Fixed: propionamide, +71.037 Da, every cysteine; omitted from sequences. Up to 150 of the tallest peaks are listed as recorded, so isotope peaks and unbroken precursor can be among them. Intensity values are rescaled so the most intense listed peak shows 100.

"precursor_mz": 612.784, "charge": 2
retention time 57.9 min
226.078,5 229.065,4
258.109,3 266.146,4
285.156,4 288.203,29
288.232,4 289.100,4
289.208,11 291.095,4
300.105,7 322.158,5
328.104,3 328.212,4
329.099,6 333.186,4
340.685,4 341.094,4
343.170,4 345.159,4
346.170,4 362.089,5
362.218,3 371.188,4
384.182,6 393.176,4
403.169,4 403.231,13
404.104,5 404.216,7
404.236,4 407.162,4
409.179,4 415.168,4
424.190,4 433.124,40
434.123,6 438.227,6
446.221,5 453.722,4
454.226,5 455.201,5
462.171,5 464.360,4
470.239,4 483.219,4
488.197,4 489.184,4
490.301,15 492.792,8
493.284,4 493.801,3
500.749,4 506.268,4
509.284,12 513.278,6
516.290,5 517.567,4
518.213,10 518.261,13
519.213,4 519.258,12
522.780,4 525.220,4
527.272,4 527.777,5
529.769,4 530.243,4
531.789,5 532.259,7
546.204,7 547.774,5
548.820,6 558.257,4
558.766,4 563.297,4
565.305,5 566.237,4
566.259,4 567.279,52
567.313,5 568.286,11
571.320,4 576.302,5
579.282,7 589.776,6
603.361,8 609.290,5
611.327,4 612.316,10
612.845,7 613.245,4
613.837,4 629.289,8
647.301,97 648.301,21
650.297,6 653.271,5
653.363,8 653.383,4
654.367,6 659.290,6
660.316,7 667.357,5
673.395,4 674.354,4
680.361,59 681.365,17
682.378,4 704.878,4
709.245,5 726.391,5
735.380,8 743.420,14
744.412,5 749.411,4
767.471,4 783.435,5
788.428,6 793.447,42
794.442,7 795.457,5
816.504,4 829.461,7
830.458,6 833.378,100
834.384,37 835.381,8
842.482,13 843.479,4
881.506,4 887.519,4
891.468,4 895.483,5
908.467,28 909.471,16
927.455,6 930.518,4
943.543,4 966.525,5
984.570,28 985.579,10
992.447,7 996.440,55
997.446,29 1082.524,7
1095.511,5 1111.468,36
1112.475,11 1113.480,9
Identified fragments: 288.203 y2 +LR, 403.231 y3 +D, 518.261 y4 +D, 647.301 y5 +E, 833.378 y6 +W, 996.440 y7 +Y, 1111.468 y8 +D, 629.289 y5-H2O, 289.208 y2 isotope, 404.236 y3 isotope, 648.301 y5 isotope, 834.384 y6 isotope, 835.381 y6 2nd isotope, 997.446 y7 isotope, 1112.475 y8 isotope, 1113.480 y8 2nd isotope
Proposed peptide: LDYWEDDLR
Chance of being right: 99%
Modified residues: none | Chemical formula: C55H77N13O19 | Stretches of unproven order: L8-R9

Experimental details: Sample organism: Homo sapiens. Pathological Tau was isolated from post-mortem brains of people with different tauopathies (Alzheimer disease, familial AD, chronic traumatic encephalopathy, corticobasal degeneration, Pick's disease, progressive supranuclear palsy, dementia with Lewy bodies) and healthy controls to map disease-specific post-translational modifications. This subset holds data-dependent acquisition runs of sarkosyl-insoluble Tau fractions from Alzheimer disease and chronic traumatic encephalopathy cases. Sample details: material: cerebral cortex; clinical group: chronic traumatic encephalopathy; extract: sarkosyl-insoluble fraction. Cleaved with trypsin. The instrument was timsTOF Pro.